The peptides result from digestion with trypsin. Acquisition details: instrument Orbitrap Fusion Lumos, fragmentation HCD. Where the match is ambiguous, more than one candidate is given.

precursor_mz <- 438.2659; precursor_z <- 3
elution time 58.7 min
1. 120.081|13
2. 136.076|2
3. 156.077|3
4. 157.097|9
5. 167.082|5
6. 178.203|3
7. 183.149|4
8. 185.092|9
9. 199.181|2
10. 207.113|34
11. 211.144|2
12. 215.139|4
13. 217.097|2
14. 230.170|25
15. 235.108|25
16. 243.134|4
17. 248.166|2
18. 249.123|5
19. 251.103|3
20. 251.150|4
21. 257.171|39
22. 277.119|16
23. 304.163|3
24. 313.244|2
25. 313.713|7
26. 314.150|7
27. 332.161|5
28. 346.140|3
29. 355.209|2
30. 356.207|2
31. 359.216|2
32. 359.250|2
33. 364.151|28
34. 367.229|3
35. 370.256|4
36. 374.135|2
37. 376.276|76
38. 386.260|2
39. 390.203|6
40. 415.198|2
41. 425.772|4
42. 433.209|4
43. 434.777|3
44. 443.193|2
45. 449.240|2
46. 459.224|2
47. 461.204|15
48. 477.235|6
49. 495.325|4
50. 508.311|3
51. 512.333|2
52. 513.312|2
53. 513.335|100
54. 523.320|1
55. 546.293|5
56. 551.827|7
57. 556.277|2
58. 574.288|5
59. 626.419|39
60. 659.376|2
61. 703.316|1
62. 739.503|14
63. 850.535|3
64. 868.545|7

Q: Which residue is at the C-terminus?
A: It is lysine (K).

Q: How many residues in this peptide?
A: A total of 9 residues.

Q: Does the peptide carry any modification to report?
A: Yes, this peptide carries a TMT 6/10/11-plex tag on K9.

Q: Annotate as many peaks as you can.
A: 376.276 [y(1) +K[TMT6plex]]; 513.335 [y(2) +H]; 257.171 [y(2)^2]; 626.419 [y(3) +L]; 313.713 [y(3)^2]; 739.503 [y(4) +L]; 370.256 [y(4)^2]; 868.545 [y(5) +E]; 434.777 [y(5)^2]; 508.311 [y(6)^2 +F]; 551.827 [y(7)^2 +S]; 211.144 [b(2) +LP]; 574.288 [b(5) +SFE]; 359.250 [y(1)-17]; 495.325 [y(2)-18]; 850.535 [y(5)-18]; 425.772 [y(5)-18^2]; 556.277 [b(5)-18]; 183.149 [a(2)]; 546.293 [a(5)]; 157.097 [PS-28 internal]; 167.082 [PS-18 internal]; 185.092 [PS internal]; 207.113 [SF-28 internal]; 215.139 [EL-28 internal]; 217.097 [SF-18 internal]; 235.108 [SF internal]; 243.134 [EL internal]; 249.123 [FE-28 internal]; 251.150 [LH internal]; 277.119 [FE internal]; 314.150 [PSF-18 internal]; 332.161 [PSF internal]; 346.140 [SFE-18 internal]; 364.151 [SFE internal]; 390.203 [FEL internal]; 461.204 [PSFE internal]; 477.235 [SFEL internal]; 120.081 [F immonium]; 230.170 [cleaved tag]

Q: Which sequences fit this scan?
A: LPSFELLHK[TMT6plex]
Probability correct: 0.99

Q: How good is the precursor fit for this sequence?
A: Taking 438.2657 as the calculated m/z, the error equals +0.4 ppm.

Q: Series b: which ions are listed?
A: b2 and b5.